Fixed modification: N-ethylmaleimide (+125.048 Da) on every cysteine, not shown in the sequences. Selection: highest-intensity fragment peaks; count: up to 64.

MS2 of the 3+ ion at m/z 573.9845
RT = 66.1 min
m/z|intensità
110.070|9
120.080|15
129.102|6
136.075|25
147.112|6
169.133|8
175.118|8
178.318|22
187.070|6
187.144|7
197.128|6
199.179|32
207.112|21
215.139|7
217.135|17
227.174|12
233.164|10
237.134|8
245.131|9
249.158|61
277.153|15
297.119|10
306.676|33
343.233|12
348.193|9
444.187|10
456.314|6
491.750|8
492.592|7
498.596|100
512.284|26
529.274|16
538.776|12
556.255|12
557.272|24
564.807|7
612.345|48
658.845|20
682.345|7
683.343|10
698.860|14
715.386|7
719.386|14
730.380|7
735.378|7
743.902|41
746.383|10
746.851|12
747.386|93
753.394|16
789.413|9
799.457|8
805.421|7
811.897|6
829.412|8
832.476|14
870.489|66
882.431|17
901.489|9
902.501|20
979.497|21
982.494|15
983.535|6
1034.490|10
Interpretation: LIPPFGIPSGEPDRPK
Reliability: probable
Mods: none
Chemical formula: C80H126N20O22
Precursor mass error: -2.3 ppm
Bond coverage: 5 of 15
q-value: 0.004
Precursor neutral mass: 1718.932 Da
Peak labels:
y14^3+	498.596
y14^2+	747.386
y5	612.345
y5^2+	306.676
a2	199.179
internal PPFGI	512.284
y9	982.494
imm. F	120.080
y13^2+	698.860
b2	227.174
y9^2+	491.750
b14-NH3^2+	730.380
y1-H2O	129.102
y1	147.112

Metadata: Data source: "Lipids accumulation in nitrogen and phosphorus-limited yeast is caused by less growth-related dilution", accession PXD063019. Organisms in this study: Yarrowia lipolytica and Rhodotorula toruloides. For digestion, trypsin was used. Tandem mass spectra were obtained by HCD.